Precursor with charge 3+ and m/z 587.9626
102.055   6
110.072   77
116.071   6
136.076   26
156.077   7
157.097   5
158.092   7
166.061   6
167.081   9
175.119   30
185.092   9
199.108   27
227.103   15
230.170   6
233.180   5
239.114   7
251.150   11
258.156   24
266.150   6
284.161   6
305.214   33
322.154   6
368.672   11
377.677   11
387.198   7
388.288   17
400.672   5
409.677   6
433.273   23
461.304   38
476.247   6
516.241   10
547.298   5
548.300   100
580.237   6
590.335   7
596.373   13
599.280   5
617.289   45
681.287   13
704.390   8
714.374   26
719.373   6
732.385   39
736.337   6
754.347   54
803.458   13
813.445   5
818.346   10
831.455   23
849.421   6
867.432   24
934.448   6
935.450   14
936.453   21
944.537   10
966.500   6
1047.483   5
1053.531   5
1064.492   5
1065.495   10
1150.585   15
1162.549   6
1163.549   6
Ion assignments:
175.119	y1 +R
322.154	y2 +M(+15.99)
580.237	y4 +EE
681.287	y5 +T
818.346	y6 +H
409.677	y6²⁺
433.273	b1 +(+304.21)-Q
548.300	b2 +D
732.385	b4 +PS
831.455	b5 +V
944.537	b6 +L
158.092	y1-NH3
258.156	y2-CH4SO
387.198	y3-CH4SO
516.241	y4-CH4SO
617.289	y5-CH4SO
754.347	y6-CH4SO
377.677	y6-CH4SO²⁺
400.672	y6-H2O²⁺
867.432	y7-CH4SO
966.500	y8-CH4SO
1053.531	y9-CH4SO
1150.585	y10-CH4SO
599.280	y10-NH3²⁺
714.374	b4-H2O
813.445	b5-H2O
704.390	a4
803.458	a5
266.150	internal-PSV-H2O
284.161	internal-PSV
102.055	imm E
110.072	imm H
305.214	whole tag
Best candidate: (+304.21)-QDPSVLHTEEM(+15.99)R
Probability correct: 99%
Modified residues: a TMTpro tag on the N-terminus and oxidation on M11; Formula: C67[13C]7H121N19[15N]2O26S; Error: -1.6 ppm; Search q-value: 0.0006; Measured neutral mass: 1760.866 Da; Order taken from the database: P3-S4

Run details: Sample species: Homo sapiens. Sample details: strain: PC3; fraction: 18. For digestion, trypsin was used. How were the spectra acquired? On Q Exactive, using HCD.